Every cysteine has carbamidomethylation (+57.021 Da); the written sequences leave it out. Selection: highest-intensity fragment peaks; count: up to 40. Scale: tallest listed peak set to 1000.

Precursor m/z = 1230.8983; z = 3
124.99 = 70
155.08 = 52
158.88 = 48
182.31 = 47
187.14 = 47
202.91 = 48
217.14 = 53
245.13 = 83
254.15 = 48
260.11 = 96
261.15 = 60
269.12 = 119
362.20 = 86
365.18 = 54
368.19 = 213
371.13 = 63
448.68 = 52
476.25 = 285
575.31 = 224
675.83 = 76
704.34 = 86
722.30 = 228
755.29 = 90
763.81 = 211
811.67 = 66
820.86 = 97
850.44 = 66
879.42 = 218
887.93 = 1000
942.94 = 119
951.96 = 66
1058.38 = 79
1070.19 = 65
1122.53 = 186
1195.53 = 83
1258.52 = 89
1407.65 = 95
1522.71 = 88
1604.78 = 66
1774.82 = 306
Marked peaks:
y2 +NK 261.15
y3 +T 362.20
y4 +N 476.25
y5 +V 575.31
y7 +FQ 850.44
y12++ 675.83
y13 +G 1407.65
y13++ 704.34
y17 1774.82
y17++ 887.93
y18++ +Q 951.96
b11 1058.38
b13 +TV 1258.52
y17-NH3++ 879.42
y18-H2O++ 942.94
b8-NH3 755.29
GP internal 155.08
LM-CO internal 217.14
LM internal 245.13
PGV internal 254.15
MQ internal 260.11
GPN internal 269.12
PGVN internal 368.19
Leading candidate: CSGPNGQANGDTVNATLMQPGVNGPMGTNFQVNTNK
Confidence: very likely
Modifications: only the fixed ones
Molecular formula: C150H240N48O55S3
Calculated mass: 3689.6621 Da
Precursor mass error: +3.0 ppm
Intensity explained: 70%
Cleavages seen: 11 of 35
Protein match: Trinucleotide repeat-containing gene 6A protein (TNRC6A, Q8NDV7)
Location: 534-569
Species: Homo sapiens
Precursor neutral mass: 3689.673 Da
Order taken from the database: C1-D11, T12-V13, N14-M18, P20-N23, P25-N29, F30-Q31, N35-K36

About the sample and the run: Biological source: Homo sapiens. Sample details: strain: HEK293T; medium: DMEM with 10% fetal calf serum and 2 mM glutamine; method: Q Exactive, HCD, label-free. Enzymatic digestion was performed using trypsin. MS/MS fragmentation: HCD.